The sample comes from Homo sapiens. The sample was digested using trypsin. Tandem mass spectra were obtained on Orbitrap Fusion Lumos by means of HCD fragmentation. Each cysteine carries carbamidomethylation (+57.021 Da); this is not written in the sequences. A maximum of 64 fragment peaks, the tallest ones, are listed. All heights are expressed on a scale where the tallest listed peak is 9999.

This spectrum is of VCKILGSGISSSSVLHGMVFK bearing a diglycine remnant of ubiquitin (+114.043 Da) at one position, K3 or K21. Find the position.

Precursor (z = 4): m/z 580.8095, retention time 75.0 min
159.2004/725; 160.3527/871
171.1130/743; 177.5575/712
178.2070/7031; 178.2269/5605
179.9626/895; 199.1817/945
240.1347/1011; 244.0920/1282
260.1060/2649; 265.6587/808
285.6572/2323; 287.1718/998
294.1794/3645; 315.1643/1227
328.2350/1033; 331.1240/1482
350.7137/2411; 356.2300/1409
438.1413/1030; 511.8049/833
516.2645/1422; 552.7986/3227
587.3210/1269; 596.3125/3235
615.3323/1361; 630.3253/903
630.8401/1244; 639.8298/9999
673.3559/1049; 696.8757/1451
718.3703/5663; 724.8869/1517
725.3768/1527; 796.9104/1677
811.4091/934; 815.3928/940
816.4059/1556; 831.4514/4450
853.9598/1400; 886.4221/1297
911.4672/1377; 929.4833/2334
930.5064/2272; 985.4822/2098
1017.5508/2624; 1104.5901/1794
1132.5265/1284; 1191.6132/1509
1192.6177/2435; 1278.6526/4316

A modification at K3 accounts for y(12)(2+) at 639.8298, y(6) at 718.3703 and y(7) at 831.4514, whereas one at K21 does not. Modified at K3: VCK[GG]ILGSGISSSSVLHGMVFK.

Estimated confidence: high
Assignments:
171.1130,internal LG
260.1060,b(2)
294.1794,y(2)
315.1643,internal LGSG
328.2350,internal K[GG]I-CO
356.2300,internal K[GG]I
552.7986,y(10)(2+)
596.3125,y(11)(2+)
615.3323,b(4)
639.8298,y(12)(2+)
718.3703,y(6)
724.8869,y(14)(2+)
725.3768,b(20)(3+)
796.9104,y(16)(2+)
831.4514,y(7)
911.4672,b(8)-H2O
929.4833,b(8)
930.5064,y(8)
1017.5508,y(9)
1104.5901,y(10)
1191.6132,y(11)
1278.6526,y(12)